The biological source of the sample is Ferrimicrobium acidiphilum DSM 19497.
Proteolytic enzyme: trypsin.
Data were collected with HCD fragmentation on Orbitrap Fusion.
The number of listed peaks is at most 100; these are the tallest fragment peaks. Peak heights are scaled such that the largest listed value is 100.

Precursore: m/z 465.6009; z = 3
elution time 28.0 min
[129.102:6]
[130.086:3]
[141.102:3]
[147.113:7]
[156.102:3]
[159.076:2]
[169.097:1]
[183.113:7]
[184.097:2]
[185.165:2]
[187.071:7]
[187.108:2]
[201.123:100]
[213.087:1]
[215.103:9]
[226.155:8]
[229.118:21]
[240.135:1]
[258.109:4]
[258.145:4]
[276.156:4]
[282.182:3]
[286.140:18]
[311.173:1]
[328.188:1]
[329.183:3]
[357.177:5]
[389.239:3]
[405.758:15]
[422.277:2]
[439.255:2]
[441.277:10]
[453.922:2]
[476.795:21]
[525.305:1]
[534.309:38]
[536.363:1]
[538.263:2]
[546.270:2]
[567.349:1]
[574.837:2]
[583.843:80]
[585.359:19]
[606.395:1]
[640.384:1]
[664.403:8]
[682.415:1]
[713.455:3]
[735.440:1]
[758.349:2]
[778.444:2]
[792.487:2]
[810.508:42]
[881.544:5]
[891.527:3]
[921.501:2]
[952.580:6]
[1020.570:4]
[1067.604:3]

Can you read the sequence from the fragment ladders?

Precursor record: m/z 465.6009 | charge 3+ | neutral mass 1393.781 Da.

y ions read from the C-terminal end; the starting point is water plus a proton (19.018):
y1 147.113: +128.095 = K
y2 276.156: +129.043 = E
y3 389.239: +113.083 = L/I
y5 585.359: +196.120 = a mass that would fit P + V
y6 713.455: +128.096 = K
y7 810.508: +97.053 = P
y8 881.544: +71.036 = A
y9 952.580: +71.036 = A
y10 1067.604: +115.024 = D
What remains between the final y ion and the whole peptide (MH+)? 327.18 = a stretch that the mass alone does not identify

Beginning at a proton (1.007), read the b ions from the N-terminus:
b2 229.118: +228.111 = a mass that would fit D + L/I, or E + V, or M + P
b3 328.188: +99.070 = V

From these steps alone: (228.111 Da)VDAAPK(196.120 Da)LEK. L = Leu or Ile.

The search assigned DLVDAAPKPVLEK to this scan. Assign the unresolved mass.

DL weighs 228.111, for the gap of 228.111.
PV weighs 196.121, for the gap of 196.120.
Whole peptide: calculated 1393.782 Da, measured 1393.781.

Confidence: 0.99
Assignments:
147.113	y(1)
276.156	y(2)
389.239	y(3)
585.359	y(5)
713.455	y(6)
810.508	y(7)
405.758	y(7)++
881.544	y(8)
441.277	y(8)++
952.580	y(9)
476.795	y(9)++
1067.604	y(10)
534.309	y(10)++
583.843	y(11)++
640.384	y(12)++
229.118	b(2)
328.188	b(3)
129.102	y(1)-H2O
130.086	y(1)-NH3
258.145	y(2)-H2O
567.349	y(5)-H2O
525.305	y(10)-H2O++
574.837	y(11)-H2O++
201.123	a(2)
141.102	AP-CO internal
159.076	DA-CO internal
169.097	AP internal
187.071	DA internal
187.108	VD-CO internal
215.103	VD internal
226.155	PK internal
240.135	AAP internal
258.109	DAA internal
286.140	VDA internal
357.177	VDAA internal
422.277	PKPV internal
439.255	PVLE internal
664.403	PKPVLE internal